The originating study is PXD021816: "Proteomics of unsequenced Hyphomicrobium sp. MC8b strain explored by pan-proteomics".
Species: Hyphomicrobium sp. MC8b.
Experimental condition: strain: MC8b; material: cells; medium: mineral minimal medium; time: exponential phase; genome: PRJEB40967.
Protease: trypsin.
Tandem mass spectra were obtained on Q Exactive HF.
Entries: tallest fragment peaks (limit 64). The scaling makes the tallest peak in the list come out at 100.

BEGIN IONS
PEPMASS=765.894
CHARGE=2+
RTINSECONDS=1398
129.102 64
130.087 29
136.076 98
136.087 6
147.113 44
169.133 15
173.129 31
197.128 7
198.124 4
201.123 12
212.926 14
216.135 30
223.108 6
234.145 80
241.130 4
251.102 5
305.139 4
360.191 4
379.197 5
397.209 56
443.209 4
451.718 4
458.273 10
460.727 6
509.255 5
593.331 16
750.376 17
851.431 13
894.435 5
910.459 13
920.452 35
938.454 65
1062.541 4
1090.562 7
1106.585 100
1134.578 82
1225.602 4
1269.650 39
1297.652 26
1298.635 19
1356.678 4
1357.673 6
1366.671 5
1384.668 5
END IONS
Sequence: TVTRYETSPVYSK (almost certain)
Modified residues: none | Chemical formula: C68H107N17O23 | Intensity explained: 92% | Backbone bonds with an ion: 9 of 12 | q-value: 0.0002 | From protein: Enamine deaminase RidA, house cleaning of reactive enamine intermediates, YjgF/YER057c/UK114 family (SAMN04488557_1801, A0A1I7NEA3) | Residues whose order the peaks leave open: T1-V2, T3-R4, P9-V10
Explained peaks: 129.102: y1-H2O; 130.087: y1-NH3; 136.076: Y immonium; 147.113: y1; 169.133: internal PV-CO; 173.129: a2; 197.128: internal PV; 201.123: b2; 216.135: y2-H2O; 223.108: internal YS-CO; 234.145: y2; 251.102: internal YS; 360.191: internal PVY; 379.197: y3-H2O; 397.209: y3; 458.273: b4; 460.727: b8-H2O++; 509.255: b9-H2O++; 593.331: y5; 750.376: b6; 851.431: b7; 910.459: y8; 920.452: b8-H2O; 938.454: b8; 1106.585: a10; 1134.578: b10; 1269.650: a11; 1297.652: b11; 1356.678: a12; 1357.673: a12 13C; 1366.671: b12-H2O; 1384.668: b12